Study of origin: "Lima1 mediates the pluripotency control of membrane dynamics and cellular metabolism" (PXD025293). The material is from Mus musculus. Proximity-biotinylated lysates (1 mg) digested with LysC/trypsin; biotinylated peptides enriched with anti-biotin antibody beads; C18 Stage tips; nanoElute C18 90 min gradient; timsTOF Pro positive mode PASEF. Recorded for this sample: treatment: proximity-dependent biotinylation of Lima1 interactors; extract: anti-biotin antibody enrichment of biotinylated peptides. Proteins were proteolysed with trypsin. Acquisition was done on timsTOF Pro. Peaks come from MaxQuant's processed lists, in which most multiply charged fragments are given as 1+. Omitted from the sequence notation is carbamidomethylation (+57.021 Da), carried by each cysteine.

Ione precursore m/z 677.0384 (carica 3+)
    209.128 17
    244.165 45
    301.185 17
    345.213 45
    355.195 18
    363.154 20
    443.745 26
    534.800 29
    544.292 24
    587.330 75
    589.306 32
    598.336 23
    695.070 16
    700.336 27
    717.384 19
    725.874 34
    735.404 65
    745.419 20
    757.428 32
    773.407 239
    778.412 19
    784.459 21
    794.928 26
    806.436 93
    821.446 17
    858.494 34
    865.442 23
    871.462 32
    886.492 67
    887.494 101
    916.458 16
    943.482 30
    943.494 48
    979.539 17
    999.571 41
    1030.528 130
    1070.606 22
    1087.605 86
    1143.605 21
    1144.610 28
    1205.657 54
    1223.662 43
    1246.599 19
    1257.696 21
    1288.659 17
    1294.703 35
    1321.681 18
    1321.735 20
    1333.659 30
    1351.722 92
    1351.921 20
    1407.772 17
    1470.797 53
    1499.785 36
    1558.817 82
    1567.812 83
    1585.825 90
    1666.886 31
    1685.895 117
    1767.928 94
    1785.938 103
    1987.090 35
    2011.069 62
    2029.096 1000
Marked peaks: y_2 +PK = 244.165 | y_3 +T = 345.213 | y_7 = 735.404 | y_8 +A = 806.436 | y_9 +H = 943.494 | y_10 +S = 1030.528 | y_11 +I = 1143.605 | b_5 = 587.330 | b_6 +W = 773.407 | b_7 +I = 886.492 | b_7++ = 443.745 | b_8 +I = 999.571 | b_10 +SH = 1223.662 | b_11 +A = 1294.703 | b_12 +G = 1351.722 | b_14 +FS = 1585.825 | b_16 +VT = 1785.938 | y_7-H2O = 717.384 | b_9-H2O++ = 534.800 | b_10-H2O = 1205.657 | b_14-H2O = 1567.812 | b_15-H2O = 1666.886 | b_16-H2O = 1767.928 | a_7 = 858.494 | prec = 2029.096 | y_11 isotope = 1144.610
Shortlist:
#1 SRFPVWIISHAGFSVTPK [very high, 99%]
PTMs: none
Molecular formula: C97H145N25O23
Mass error: -0.6 ppm
Share of listed intensity explained: 68%
Cleavages seen: 11 of 17
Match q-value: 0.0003
Protein: Lipid droplet-associated hydrolase (Ldah, Q8BVA5)
Protein positions: 73-90
Taxon: Mus musculus
Neutral mass: 2028.093 Da
Order not shown by the fragments: S1-V5, F13-S14, P17-K18